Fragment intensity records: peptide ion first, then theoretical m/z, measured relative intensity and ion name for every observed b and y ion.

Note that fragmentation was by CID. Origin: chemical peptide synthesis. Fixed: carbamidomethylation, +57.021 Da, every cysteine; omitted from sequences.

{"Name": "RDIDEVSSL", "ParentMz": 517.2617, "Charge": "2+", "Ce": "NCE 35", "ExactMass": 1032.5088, "peakList": [[219.134,33,"y2"],[306.166,40,"y3"],[364.682,11,"b6^2+"],[385.219,4,"b3"],[405.234,10,"y4"],[408.198,7,"b7^2+"],[451.714,17,"b8^2+"],[534.277,2,"y5"],[629.289,22,"b5"],[649.304,2,"y6"],[728.357,100,"b6"],[815.389,62,"b7"],[902.421,40,"b8"]]}

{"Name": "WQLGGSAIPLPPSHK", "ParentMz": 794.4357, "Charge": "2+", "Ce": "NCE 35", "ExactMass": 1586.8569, "peakList": [[284.172,1,"y2"],[315.145,10,"b2"],[428.229,6,"b3"],[468.257,3,"y4"],[485.251,1,"b4"],[542.272,1,"b5"],[565.309,62,"y5"],[629.304,4,"b6"],[637.367,13,"y13^2+"],[678.393,2,"y6"],[700.341,6,"b7"],[701.396,4,"y14^2+"],[721.383,4,"b14^2+"],[775.446,100,"y7"],[813.425,18,"b8"],[888.530,16,"y8"],[910.478,5,"b9"],[959.567,10,"y9"],[1023.562,26,"b10"],[1046.599,6,"y10"],[1103.621,8,"y11"],[1120.615,1,"b11"],[1160.642,26,"y12"],[1273.726,33,"y13"],[1304.700,2,"b13"],[1441.759,2,"b14"]]}

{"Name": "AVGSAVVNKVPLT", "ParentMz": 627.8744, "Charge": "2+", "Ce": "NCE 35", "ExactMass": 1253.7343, "peakList": [[330.202,46,"y3"],[413.743,1,"b9^2+"],[429.271,2,"y4"],[463.277,3,"b10^2+"],[485.272,3,"b6"],[511.803,12,"b11^2+"],[542.822,5,"y11^2+"],[557.366,2,"y5"],[568.345,24,"b12^2+"],[584.340,5,"b7"],[592.356,2,"y12^2+"],[671.409,5,"y6"],[698.383,1,"b8"],[770.477,4,"y7"],[826.478,5,"b9"],[925.547,100,"b10"]]}

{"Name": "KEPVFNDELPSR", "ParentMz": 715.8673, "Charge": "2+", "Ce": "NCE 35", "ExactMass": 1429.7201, "peakList": [[258.145,5,"b2"],[262.151,2,"y2"],[359.204,30,"y3"],[454.266,5,"b4"],[472.288,27,"y4"],[489.238,3,"y8^2+"],[587.299,90,"y10^2+"],[601.334,35,"b5"],[651.820,10,"y11^2+"],[830.404,37,"b7"],[959.447,9,"b8"],[977.469,44,"y8"],[1072.531,8,"b9"],[1076.537,6,"y9"],[1173.590,100,"y10"],[1302.632,10,"y11"]]}